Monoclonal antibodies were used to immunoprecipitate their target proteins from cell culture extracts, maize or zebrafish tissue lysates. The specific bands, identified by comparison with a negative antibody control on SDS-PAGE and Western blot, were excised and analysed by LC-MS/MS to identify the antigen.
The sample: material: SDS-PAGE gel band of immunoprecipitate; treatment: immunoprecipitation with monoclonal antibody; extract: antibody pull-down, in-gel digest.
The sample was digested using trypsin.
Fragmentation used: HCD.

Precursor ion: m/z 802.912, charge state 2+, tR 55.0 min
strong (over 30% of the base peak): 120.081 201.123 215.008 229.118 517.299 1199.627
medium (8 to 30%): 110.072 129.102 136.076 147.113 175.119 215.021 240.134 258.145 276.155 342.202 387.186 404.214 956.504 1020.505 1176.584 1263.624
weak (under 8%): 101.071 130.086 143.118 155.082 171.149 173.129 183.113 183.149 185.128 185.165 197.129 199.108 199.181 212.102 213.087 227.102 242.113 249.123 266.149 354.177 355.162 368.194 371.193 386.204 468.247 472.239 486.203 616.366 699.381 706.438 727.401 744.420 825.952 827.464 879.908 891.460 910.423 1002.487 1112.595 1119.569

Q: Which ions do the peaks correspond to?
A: 147.113 (y1), 276.155 (y2), 404.214 (y3), 517.299 (y4), 616.366 (y5), 744.420 (y6), 891.460 (y7), 1020.505 (y8), 1119.569 (y9), 1176.584 (y10), 1263.624 (y11), 229.118 (b2), 342.202 (b3), 129.102 (y1-H2O), 130.086 (y1-NH3), 258.145 (y2-H2O), 386.204 (y3-H2O), 387.186 (y3-NH3), 727.401 (y6-NH3), 827.464 (y7-CH4SO), 956.504 (y8-CH4SO), 1002.487 (y8-H2O), 1112.595 (y10-CH4SO), 1199.627 (y11-CH4SO), 468.247 (b5-H2O), 201.123 (a2), 371.193 (LQE internal), 101.071 (Imm-Q)

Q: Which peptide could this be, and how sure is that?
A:
#1 DIISGVEM(ox)QVLQEK | very strong, 99%

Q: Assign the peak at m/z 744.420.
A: The peak at m/z 744.420 is assigned to y6, which represents the last 6 residues (QVLQEK), charge 1+.

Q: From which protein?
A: Valine--tRNA ligase, mitochondrial (VARS2, Q5ST30, Homo sapiens), residues 671 to 684.